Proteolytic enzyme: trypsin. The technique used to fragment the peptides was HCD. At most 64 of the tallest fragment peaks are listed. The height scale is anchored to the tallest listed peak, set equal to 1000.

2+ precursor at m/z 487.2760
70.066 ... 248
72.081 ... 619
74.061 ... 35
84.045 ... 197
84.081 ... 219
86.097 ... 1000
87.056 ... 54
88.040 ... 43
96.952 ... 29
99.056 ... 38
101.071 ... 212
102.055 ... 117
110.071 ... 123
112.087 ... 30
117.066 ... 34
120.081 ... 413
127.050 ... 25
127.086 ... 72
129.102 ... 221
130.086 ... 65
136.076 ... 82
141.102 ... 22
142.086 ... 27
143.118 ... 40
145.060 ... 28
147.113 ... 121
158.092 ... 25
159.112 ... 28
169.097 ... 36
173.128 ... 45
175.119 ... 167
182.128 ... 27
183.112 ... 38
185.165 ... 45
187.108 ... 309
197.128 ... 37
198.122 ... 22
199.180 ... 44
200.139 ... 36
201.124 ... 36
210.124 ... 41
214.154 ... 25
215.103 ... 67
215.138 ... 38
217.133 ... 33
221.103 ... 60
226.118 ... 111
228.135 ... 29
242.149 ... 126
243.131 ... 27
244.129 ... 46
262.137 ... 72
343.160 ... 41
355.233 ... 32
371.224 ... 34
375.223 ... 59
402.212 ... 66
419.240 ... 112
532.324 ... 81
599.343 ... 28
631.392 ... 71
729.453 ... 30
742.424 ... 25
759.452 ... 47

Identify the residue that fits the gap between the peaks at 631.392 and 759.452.
With a residue mass of 128.059, glutamine (Q) matches the gap of 128.060.

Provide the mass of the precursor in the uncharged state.
Take the m/z, subtract 1.00728, multiply what remains by 2, and you get 972.537 Da.

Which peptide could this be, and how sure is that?
  DVQVLPFR, probability 99%

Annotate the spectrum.
imm(P) = 70.066, imm(V) = 72.081, imm(Q-17) = 84.045, imm(L/I) = 86.097, a1 = 88.040, imm(Q) = 101.071, imm(R-17) = 112.087, imm(F) = 120.081, y1-17 = 158.092, y1 = 175.119, a2 = 187.108, int VQ-28 = 200.139, b2 = 215.103, int VQ = 228.135, b3 = 343.160, y3-17 = 402.212, y3 = 419.240, y4 = 532.324, y5 = 631.392, y6-17 = 742.424, y6 = 759.452

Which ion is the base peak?
m/z 86.097 is identified as imm(L/I), representing the immonium ion of leucine or isoleucine.

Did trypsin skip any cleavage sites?
None were missed.